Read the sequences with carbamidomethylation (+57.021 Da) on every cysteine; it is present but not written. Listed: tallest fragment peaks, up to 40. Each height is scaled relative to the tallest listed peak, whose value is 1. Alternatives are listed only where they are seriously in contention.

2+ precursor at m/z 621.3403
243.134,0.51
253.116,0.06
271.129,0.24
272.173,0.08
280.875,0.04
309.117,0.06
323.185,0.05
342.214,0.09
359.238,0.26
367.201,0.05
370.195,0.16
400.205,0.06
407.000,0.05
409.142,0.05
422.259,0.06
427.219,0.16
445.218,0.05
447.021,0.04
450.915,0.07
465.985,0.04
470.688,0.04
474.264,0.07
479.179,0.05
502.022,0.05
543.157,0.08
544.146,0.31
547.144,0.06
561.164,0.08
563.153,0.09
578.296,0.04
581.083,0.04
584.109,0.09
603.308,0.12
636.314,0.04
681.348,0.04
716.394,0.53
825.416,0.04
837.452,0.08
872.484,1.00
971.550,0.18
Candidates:
#1 [+42.0106]-DLVGVLEDAIR (prob. 85%)
Modifications: acetylation on the N-terminus
Formula: C54H92N14O19
Calculated monoisotopic mass: 1240.6663 Da
Error: -0.2 ppm
Explained intensity: 65%
Measured neutral mass: 1240.666 Da
Identified fragments: {"243.134": "a2", "253.116": "b2-H2O", "271.129": "b2", "342.214": "y3-NH3", "359.238": "y3", "370.195": "b3", "427.219": "b4", "474.264": "y4", "603.308": "y5", "716.394": "y6", "872.484": "y8", "971.550": "y9"}

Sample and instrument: Source organism: Arabidopsis thaliana. Conditions of this sample: extract: IgG bead affinity purification, in-gel tryptic digest. Cleaved with trypsin. Instrument for these spectra: maXis.